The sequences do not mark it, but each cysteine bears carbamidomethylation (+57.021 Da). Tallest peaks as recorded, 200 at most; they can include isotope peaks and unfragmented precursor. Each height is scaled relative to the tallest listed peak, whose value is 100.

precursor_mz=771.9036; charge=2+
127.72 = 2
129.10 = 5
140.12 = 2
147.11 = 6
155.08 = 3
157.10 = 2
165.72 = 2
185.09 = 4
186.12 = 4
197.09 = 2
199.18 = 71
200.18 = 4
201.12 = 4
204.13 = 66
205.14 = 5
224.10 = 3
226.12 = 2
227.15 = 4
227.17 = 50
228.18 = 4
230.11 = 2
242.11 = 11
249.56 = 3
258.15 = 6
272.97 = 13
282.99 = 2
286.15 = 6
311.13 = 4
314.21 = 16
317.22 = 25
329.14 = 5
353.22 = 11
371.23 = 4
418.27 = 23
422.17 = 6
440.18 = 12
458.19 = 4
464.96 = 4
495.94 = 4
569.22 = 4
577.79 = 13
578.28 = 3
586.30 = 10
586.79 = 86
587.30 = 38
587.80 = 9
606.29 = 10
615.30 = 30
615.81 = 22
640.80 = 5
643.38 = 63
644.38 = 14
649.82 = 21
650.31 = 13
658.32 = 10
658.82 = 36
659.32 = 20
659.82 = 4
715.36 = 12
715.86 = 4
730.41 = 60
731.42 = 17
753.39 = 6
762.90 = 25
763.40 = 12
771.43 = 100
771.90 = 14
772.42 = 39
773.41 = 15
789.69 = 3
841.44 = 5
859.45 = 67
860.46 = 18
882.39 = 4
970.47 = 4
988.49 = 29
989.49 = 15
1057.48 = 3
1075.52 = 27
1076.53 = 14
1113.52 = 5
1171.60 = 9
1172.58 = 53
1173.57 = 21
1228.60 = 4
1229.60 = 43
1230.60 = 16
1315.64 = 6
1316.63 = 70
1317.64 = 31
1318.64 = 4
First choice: LLSGPSQ(deam)ESPQTLGK (99%)
Modifications: deamidation on Q7
Molecular formula: C66H111N17O25
Monoisotopic mass: 1541.7937 Da
Mass error: -0.7 ppm
Explained intensity: 79%
Source protein: DNA-binding protein REPIN1 (REPIN1, Q9BWE0)
Organism: Homo sapiens
Matched peaks: 147.11: y1 +K, 204.13: y2 +G, 317.22: y3 +L, 418.27: y4 +T, 643.38: y6 +PQ, 730.41: y7 +S, 859.45: y8 +E, 988.49: y9 +Q(deam), 1075.52: y10 +S, 1172.58: y11 +P, 586.79: y11++, 1229.60: y12 +G, 615.30: y12++, 1316.63: y13 +S, 658.82: y13++, 715.36: y14++ +L, 227.17: b2 +LL, 314.21: b3 +S, 371.23: b4 +G, 129.10: y1-H2O, 186.12: y2-H2O, 841.44: y8-H2O, 577.79: y11-H2O++, 606.29: y12-H2O++, 649.82: y13-H2O++, 353.22: b4-H2O, 199.18: a2, 762.90: precursor-H2O++, 771.90: precursor++, 155.08: GP internal, 157.10: PS-CO internal, 185.09: PS internal, 201.12: LS internal, 224.10: SGP-H2O internal, 226.12: PQ internal, 230.11: QT internal, 242.11: SGP internal, 258.15: LSG internal, 329.14: SGPS internal, 200.18: a2 iso1, 205.14: y2 iso1, 228.18: b2 iso1, 578.28: y11-H2O++ iso1, 587.30: y11++ iso1, 587.80: y11++ iso2, 615.81: y12++ iso1, 644.38: y6 iso1, 650.31: y13-H2O++ iso1, 659.32: y13++ iso1, 659.82: y13++ iso2, 715.86: y14++ iso1, 731.42: y7 iso1, 763.40: precursor-H2O++ iso1, 860.46: y8 iso1, 989.49: y9 iso1, 1076.53: y10 iso1, 1173.57: y11 iso1, 1230.60: y12 iso1

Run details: Taxonomy: Homo sapiens. Digest: trypsin. Fragmentation method: HCD.